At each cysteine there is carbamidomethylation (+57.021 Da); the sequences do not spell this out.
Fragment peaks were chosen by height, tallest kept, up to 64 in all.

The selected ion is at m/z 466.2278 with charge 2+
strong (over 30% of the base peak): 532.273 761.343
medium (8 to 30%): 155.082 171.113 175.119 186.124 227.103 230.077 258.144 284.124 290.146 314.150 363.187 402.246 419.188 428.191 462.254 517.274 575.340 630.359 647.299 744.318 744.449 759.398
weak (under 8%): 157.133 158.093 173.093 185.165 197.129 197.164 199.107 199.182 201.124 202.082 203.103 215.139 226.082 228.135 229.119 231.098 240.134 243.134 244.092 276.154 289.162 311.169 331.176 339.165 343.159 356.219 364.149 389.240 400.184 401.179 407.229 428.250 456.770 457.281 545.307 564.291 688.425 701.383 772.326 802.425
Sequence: GINDIEDR (0.99)
Formula: C37H62N12O16; Calculated monoisotopic mass: 930.4407 Da; Cleavages seen: 6 of 7; Neutral mass: 930.441 Da; Order not shown by the fragments: G1-I2
Fragment assignments:
761.34 → y6
532.27 → y4
419.19 → y3
647.30 → y5
175.12 → y1
171.11 → b2
744.32 → y6-17
290.15 → y2
230.08 → int. ND
215.14 → int. IE-28
243.13 → int. IE
401.18 → y3-18
343.16 → int. IND
400.18 → b4
201.12 → int. DI-28
229.12 → int. DI
202.08 → int. ND-28
158.09 → y1-17
228.14 → int. IN
Likely co-fragmented peptide: ATEIDINR (2+), giving b2 173.09, y2 289.16, y3 402.25, y4 517.27, y5 630.36, y6 759.40

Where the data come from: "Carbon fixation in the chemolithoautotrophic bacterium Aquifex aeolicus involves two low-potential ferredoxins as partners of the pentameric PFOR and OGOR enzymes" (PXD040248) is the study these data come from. Source species: Aquifex aeolicus. Recorded for this sample: strain: VF5; material: cells; medium: SME mineral medium with H2/CO2 and thiosulfate; time: late exponential phase; extract: soluble fraction. Protein digestion was performed with trypsin. Fragmentation: HCD; instrument: Q Exactive.